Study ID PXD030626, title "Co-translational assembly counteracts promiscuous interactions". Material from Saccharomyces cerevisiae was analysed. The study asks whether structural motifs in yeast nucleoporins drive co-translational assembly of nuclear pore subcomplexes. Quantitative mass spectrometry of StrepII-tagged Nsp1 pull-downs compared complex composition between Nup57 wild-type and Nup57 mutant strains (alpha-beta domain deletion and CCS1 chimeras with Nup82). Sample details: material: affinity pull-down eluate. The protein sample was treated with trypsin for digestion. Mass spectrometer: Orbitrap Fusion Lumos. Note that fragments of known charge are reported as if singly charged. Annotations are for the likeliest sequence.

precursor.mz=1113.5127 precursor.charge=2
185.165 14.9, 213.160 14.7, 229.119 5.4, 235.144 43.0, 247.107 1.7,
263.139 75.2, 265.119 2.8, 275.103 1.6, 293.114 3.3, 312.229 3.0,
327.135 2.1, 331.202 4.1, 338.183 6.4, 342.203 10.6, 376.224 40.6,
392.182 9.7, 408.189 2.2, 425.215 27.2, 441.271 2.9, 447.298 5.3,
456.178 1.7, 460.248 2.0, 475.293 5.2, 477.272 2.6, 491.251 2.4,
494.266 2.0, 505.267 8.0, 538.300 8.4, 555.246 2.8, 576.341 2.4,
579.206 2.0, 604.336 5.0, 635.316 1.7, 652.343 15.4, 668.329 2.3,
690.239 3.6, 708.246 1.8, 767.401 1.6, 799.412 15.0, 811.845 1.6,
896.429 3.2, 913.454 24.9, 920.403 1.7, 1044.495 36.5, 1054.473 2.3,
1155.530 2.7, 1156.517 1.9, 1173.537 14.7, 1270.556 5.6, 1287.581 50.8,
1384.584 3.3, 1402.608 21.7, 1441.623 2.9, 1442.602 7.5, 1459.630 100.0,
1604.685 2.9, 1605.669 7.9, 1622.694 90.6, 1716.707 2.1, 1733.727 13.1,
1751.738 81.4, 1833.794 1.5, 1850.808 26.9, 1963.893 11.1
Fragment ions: {"y2 +YR": 338.183, "y3 +S": 425.215, "y4 +I": 538.300, "y5 +N": 652.343, "y6 +F": 799.412, "y7 +N": 913.454, "y8 +M": 1044.495, "y9 +E": 1173.537, "y10 +N": 1287.581, "y11 +D": 1402.608, "y12 +G": 1459.630, "y13 +Y": 1622.694, "y13^2": 811.845, "y14 +E": 1751.738, "y15 +V": 1850.808, "y16 +L": 1963.893, "b2 +YV": 263.139, "b3 +L": 376.224, "b4 +V": 475.293, "b5 +E": 604.336, "b6 +Y": 767.401, "y3-NH3": 408.189, "y5-NH3": 635.316, "y7-NH3": 896.429, "y9-H2O": 1155.530, "y9-NH3": 1156.517, "y10-NH3": 1270.556, "y12-H2O": 1441.623, "y12-NH3": 1442.602, "y13-H2O": 1604.685, "y13-NH3": 1605.669, "y14-H2O": 1733.727, "y15-NH3": 1833.794, "a2": 235.144, "a4": 447.298, "a5": 576.341, "int(VL-CO)": 185.165, "int(VL)": 213.160, "int(VE)": 229.119, "int(EY-CO)": 265.119, "int(EY-H2O)": 275.103, "int(EY)": 293.114, "int(VLV)": 312.229, "int(LVE)": 342.203, "int(VEY)": 392.182, "int(VLVE)": 441.271, "int(LVEY)": 505.267}
Interpretation: YVLVEYGDNEMNFNISYR [0.99]
Formula: C100H144N24O32S
Calculated mass: 2225.0099 Da
Precursor mass error: +0.4 ppm
Intensity explained: 95%
Backbone bonds with an ion: 15 of 17
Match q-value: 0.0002
Protein match: Urea amidolyase (DUR1,2, P32528)
Organism: Saccharomyces cerevisiae
Observed mass: 2225.011 Da